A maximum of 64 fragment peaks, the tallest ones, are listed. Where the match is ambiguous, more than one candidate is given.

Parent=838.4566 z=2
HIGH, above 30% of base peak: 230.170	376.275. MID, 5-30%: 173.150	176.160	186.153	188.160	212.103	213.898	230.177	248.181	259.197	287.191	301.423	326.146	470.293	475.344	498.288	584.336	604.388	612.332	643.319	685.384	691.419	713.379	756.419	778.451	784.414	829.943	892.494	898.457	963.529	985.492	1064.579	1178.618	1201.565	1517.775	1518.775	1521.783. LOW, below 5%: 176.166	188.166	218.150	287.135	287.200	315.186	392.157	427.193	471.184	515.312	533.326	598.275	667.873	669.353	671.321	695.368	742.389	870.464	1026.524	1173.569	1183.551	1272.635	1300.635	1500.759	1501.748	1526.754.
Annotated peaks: [(212.103, "int PN"), (230.170, "cleaved tag"), (259.197, "a1"), (287.135, "int NTA"), (287.191, "b1"), (326.146, "int PNN"), (376.275, "y1"), (427.193, "int PNNT"), (470.293, "a3"), (475.344, "y2"), (498.288, "b3"), (584.336, "a4"), (604.388, "y3"), (612.332, "b4"), (685.384, "a5"), (691.419, "y4"), (695.368, "y11(2+)"), (713.379, "b5"), (756.419, "a6"), (778.451, "y5"), (784.414, "b6"), (829.943, "parent-NH3(2+)"), (870.464, "a7"), (892.494, "y6"), (898.457, "b7"), (963.529, "y7"), (985.492, "b8"), (1064.579, "y8"), (1173.569, "a10"), (1178.618, "y9"), (1183.551, "b10-H2O"), (1201.565, "b10"), (1272.635, "a11"), (1300.635, "b11")]
Top hit: (tmt)-GPNNTANSSEVK(tmt)
P(correct): 0.99
Mods: a TMT 6/10/11-plex tag on the N-terminus and a TMT 6/10/11-plex tag on K12 | Molecular formula: C64[13C]8H120N18[15N]2O25 | Precursor mass error: +2.6 ppm | Share of listed intensity explained: 69% | Backbone bonds with an ion: 10 of 11 | Precursor neutral mass: 1674.899 Da

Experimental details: The sample is from Mus musculus. Enzymatic digestion was performed using trypsin. Mass spectrometer Q Exactive HF, fragmentation HCD.